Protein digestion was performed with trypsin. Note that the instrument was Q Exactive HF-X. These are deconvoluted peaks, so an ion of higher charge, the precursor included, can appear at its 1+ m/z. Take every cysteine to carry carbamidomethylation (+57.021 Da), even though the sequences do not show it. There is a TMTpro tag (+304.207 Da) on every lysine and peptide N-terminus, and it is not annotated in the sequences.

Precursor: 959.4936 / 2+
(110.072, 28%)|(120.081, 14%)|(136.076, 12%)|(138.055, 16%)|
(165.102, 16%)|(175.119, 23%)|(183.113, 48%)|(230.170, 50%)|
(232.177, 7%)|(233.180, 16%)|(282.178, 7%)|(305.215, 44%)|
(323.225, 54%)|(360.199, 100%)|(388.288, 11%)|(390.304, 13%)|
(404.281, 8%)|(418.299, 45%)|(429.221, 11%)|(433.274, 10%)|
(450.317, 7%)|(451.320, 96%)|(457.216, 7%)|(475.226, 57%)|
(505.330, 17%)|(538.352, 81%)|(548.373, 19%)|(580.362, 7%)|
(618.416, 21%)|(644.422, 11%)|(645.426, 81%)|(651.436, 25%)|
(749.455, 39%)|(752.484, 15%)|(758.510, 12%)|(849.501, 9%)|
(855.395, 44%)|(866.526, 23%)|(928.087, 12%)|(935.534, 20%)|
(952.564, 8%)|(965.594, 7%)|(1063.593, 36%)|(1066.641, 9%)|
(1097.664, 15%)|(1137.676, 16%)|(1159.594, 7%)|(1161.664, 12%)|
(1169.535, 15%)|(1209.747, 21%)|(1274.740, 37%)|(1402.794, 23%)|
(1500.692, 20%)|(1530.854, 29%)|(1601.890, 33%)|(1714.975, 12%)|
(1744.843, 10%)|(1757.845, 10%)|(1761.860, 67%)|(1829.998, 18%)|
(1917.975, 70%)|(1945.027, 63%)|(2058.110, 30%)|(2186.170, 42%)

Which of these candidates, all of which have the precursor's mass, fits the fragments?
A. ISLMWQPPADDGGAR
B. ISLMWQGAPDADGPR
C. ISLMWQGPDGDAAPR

The answer is A, ISLMWQPPADDGGAR.

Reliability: 0.99
Labelled peaks:
175.119,y(1)
305.215,tag ion
360.199,y(4)
390.304,a(1)
418.299,b(1)
457.216,y(5)-18
475.226,y(5)
505.330,b(2)
618.416,b(3)
749.455,b(4)
855.395,y(9)
935.534,b(5)
1063.593,b(6)
1169.535,y(11)
1500.692,y(14)
1917.975,precursor